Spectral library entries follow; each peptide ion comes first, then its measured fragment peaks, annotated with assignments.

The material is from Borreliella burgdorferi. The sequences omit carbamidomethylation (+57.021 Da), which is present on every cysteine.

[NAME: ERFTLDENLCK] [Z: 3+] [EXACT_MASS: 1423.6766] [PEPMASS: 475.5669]
mz	Abund	ion
102.055	18	a1
120.081	13	immonium F
129.102	29	y1-18
130.086	11	y1-17
133.043	8	immonium C(cam)
136.076	8
147.113	21	y1
155.082	5
173.092	6
197.129	5	int(TL-18)
201.087	7
201.124	7	int(LD-28)
215.139	6	int(TL)
217.082	7	int(DE-28)
229.119	12	int(LD)
235.630	4
244.635	9
245.077	9	int(DE)
254.150	7
258.142	6
262.119	5
268.141	7	b2-18
269.125	7	b2-17
274.123	5	int(LC)
282.145	7
286.152	9	b2
289.134	7	y2-18
290.117	5	y2-17
301.177	4
307.144	49	y2
337.188	6
359.121	9	int(DEN)
405.225	4	a3
408.225	15
415.210	7	b3-18
420.229	21	y3
433.221	9	b3
457.278	5
472.205	5	int(LDEN)
490.242	15
498.247	5
506.274	19	a4
516.258	47	b4-18
517.253	11	b4-18 M+1
521.310	12
534.269	100	b4
601.347	4
603.326	5
619.358	15	a5
629.342	8	b5-18
632.342	7
645.304	12	y5-18
646.294	6	y5-17
647.353	14	b5
650.352	17
663.315	20	y5
744.371	6	b6-18
749.419	8
760.331	6	y6-18
761.318	9	y6-17
762.380	41	b6
778.341	39	y6
891.424	12	b7
1005.466	6	b8
Reliability: 0.99

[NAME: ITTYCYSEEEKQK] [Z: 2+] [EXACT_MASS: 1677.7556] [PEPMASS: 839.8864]
mz	Abund	ion
129.102	20	y1-18
130.086	7	y1-17
133.043	17	immonium C(cam)
136.076	29	immonium Y
142.123	12
147.113	10	y1
175.108	6	int(TT-28)
181.097	8
185.092	10	int(TT-18)
187.144	34	a2
197.129	37	b2-18
203.103	8	int(TT)
215.139	23	b2
237.124	37	int(TY-28)
240.135	13
257.161	12	y2-18
258.145	17	y2-17
265.119	11	int(TY)
275.172	14	y2
280.166	19
296.107	15	int(YC-28)
298.177	62	b3-18
316.188	7	b3
324.102	23	int(YC)
348.157	10
403.268	28	y3
411.135	5	int(CYS)
425.150	10	int(TYC)
451.257	7
461.241	7	b4-18
475.169	9	int(SEEE)
532.311	24	y4
600.766	20	y9^2
603.263	6
638.233	6
661.354	21	y5
682.298	17	y10^2
682.799	20	y10^2 M+1
723.817	8	y11-18^2
731.323	8
732.822	20	y11^2
733.323	20	y11^2 M+1
766.329	7
783.346	17	y12^2
790.396	18	y6
798.264	6
859.419	6	y7-18
860.411	5	y7-18 M+1
877.429	76	y7
894.386	11
1022.481	7	y8-18
1023.474	8	y8-17
1040.492	90	y8
1054.417	11
1182.512	9	y9-18
1183.504	17	y9-17
1200.522	100	y9
1217.481	6
1318.529	5
1363.586	48	y10
1464.633	38	y11
1465.637	40	y11 M+1
1565.682	9	y12
1566.683	10	y12 M+1
Reliability: 0.99

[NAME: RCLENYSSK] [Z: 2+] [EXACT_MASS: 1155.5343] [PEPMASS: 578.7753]
mz	Abund	ion
84.081	29	immonium K-17
86.096	9	immonium L/I
110.071	5
129.102	72	y1-18
130.086	28	y1-17
136.076	67	immonium Y
138.055	8
147.113	53	y1
157.109	7
186.124	35
198.124	6
204.134	7
214.119	7
216.134	18	y2-18
218.150	5
219.080	5
234.145	66	y2
275.173	7
286.140	5
321.177	39	y3
355.071	7
396.180	6
402.231	6	a3
418.691	8	b6^2
430.223	11	b3
484.242	8	y4
504.242	6
559.266	39	b4
560.763	10
569.770	29	precursor-18^2
570.264	38	precursor-17^2
593.786	8
594.287	12
598.285	10	y5
645.316	5	a5
651.307	9
656.282	8	b5-17
673.310	100	b5
728.344	6
738.352	5
741.401	6
769.396	15
791.351	6
808.378	59	a6
819.347	8	b6-17
836.375	53	b6
878.383	9
879.409	7
893.393	8
895.410	44	a7
905.393	23	b7-18
923.405	66	b7
939.502	8
965.418	6
980.431	7
982.441	32	a8
982.547	10
992.431	8	b8-18
993.423	10	b8-18 M+1
1000.440	5	y8
1010.437	39	b8
1010.536	5
1027.460	8
1028.451	18
Reliability: 0.99